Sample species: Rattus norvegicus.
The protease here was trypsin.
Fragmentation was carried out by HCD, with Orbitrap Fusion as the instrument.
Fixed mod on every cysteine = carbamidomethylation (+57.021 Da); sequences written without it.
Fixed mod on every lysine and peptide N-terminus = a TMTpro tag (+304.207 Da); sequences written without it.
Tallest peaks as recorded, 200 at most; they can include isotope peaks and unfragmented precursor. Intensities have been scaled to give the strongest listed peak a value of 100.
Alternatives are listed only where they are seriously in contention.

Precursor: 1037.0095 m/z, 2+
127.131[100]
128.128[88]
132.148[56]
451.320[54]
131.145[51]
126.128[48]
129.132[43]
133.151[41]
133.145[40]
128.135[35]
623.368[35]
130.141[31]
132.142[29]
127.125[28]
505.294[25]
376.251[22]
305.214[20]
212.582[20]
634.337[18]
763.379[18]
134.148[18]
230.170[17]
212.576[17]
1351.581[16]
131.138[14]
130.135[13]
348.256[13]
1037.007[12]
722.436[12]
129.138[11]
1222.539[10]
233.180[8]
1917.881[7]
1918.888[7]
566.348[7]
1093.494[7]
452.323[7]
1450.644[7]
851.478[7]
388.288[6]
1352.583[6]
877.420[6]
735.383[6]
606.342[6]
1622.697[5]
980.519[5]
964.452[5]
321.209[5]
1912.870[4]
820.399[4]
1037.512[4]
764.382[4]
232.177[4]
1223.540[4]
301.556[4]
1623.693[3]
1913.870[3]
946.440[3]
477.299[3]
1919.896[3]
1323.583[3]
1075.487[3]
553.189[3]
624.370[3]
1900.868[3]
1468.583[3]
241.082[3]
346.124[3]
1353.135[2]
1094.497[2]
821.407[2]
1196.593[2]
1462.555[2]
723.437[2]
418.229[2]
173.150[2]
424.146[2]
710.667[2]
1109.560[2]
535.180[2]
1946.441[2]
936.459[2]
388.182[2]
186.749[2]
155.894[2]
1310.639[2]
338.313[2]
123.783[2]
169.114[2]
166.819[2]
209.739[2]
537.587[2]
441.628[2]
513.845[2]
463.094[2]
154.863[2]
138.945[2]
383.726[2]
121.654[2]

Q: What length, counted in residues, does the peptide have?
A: Its length is 14 residues.

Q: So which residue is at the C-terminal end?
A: Lysine, K.

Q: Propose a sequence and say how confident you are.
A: AEEEGGSEEEVGDK
ID confidence: confident

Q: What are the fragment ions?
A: 127.131 reporter, 128.128 reporter, 132.148 reporter, 451.320 y1+, 131.145 reporter, 126.128 reporter, 129.132 reporter, 133.151 reporter, 133.145 reporter, 128.135 reporter, 623.368 y3+, 130.141 reporter, 132.142 reporter, 127.125 reporter, 505.294 b2+, 376.251 b1+, 305.214 intact tag, 634.337 b3+, 763.379 b4+, 134.148 reporter, 1351.581 b10+, 131.138 reporter, 130.135 reporter, 348.256 a1+, 1037.007 prec++, 722.436 y4+, 129.138 reporter, 1222.539 b9+, 566.348 y2+, 1093.494 b8+, 452.323 y1+ M+1, 1450.644 b11+, 851.478 y5+, 1352.583 b10+ M+1, 877.420 b6+, 735.383 a4+, 606.342 a3+, 1622.697 b13+, 980.519 y6+, 964.452 b7+, 820.399 b5+, 1037.512 prec++ M+1, 764.382 b4+ M+1, 1223.540 b9+ M+1, 1623.693 b13+ M+1, 946.440 b7-H2O+, 477.299 a2+, 1323.583 a10+, 1075.487 b8-H2O+, 624.370 y3+ M+1, 346.124 int(SEE), 1094.497 b8+ M+1, 821.407 b5+ M+1, 1196.593 y8+, 723.437 y4+ M+1, 1109.560 y7+, 936.459 a7+, 1310.639 y10+

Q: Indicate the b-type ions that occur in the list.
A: b1, b2, b3, b4, b5, b6, b7, b8, b9, b10, b11 and b13.